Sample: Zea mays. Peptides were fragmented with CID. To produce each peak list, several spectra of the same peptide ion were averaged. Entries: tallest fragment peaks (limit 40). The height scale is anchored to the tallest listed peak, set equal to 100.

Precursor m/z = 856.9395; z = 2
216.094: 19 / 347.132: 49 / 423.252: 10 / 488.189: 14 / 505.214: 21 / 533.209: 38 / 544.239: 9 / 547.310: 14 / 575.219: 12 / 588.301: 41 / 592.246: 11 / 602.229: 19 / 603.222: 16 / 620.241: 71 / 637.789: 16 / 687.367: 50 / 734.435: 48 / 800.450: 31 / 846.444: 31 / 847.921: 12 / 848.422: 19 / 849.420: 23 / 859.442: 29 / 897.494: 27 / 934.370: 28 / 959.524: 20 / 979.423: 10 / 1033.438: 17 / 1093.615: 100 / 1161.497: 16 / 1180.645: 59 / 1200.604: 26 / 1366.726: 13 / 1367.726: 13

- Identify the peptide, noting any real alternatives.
  TNMWSPVYPTIIYK
Probability correct: 0.99

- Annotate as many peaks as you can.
  1093.615 y9; 620.241 b5; 1180.645 y10; 347.132 b3; 734.435 y6; 533.209 b4; 897.494 y7; 505.214 a4; 602.229 b5-H2O; 216.094 b2; 848.422 precursor-H2O 2+ iso1; 547.310 y9 2+; 1367.726 y11 iso1; 1366.726 y11; 847.921 precursor-H2O 2+; 592.246 a5; 979.423 b8; 423.252 y3

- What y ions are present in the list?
  y3, y6, y7, y9, y10 and y11.

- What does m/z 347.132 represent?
  m/z 347.132 represents b3, namely the first 3 residues (TNM), charge 1+.

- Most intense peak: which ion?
  You are looking at y9 at m/z 1093.615, which corresponds to the last 9 residues (PVYPTIIYK), charge 1+.

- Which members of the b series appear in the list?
  b2, b3, b4, b5 and b8.